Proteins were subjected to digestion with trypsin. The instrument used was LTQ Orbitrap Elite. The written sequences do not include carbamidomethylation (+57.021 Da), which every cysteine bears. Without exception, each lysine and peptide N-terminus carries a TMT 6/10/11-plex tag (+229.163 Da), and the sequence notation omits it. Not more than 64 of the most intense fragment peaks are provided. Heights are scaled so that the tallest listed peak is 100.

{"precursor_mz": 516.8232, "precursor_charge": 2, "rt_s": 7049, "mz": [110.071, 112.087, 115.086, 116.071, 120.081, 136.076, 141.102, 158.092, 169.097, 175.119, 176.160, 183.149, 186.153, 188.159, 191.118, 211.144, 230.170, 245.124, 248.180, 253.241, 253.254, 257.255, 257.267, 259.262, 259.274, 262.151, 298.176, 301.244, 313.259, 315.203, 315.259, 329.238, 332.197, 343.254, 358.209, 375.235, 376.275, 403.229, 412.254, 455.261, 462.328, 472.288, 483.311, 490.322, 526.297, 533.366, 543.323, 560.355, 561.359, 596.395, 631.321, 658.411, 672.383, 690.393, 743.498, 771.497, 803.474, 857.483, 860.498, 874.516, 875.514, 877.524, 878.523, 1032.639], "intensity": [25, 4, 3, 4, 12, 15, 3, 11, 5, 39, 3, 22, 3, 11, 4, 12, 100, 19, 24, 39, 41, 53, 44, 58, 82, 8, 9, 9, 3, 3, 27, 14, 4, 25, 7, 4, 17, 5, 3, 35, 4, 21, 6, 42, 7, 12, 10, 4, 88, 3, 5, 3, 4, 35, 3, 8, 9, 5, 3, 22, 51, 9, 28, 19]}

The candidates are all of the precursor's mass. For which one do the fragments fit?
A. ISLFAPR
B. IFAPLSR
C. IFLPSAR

The answer is B, IFAPLSR.

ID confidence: secure
Peaks accounted for:
175.12	y1
262.15	y2
375.24	y3
472.29	y4
543.32	y5
690.39	y6
343.25	b1
490.32	b2
561.36	b3
658.41	b4
771.50	b5
158.09	y1-NH3
245.12	y2-NH3
358.21	y3-NH3
455.26	y4-NH3
526.30	y5-NH3
672.38	y6-H2O
315.26	a1
462.33	a2
533.37	a3
743.50	a5
1032.64	prec
298.18	int PLS
112.09	imm(R-NH3)
120.08	imm(F)
230.17	tag ion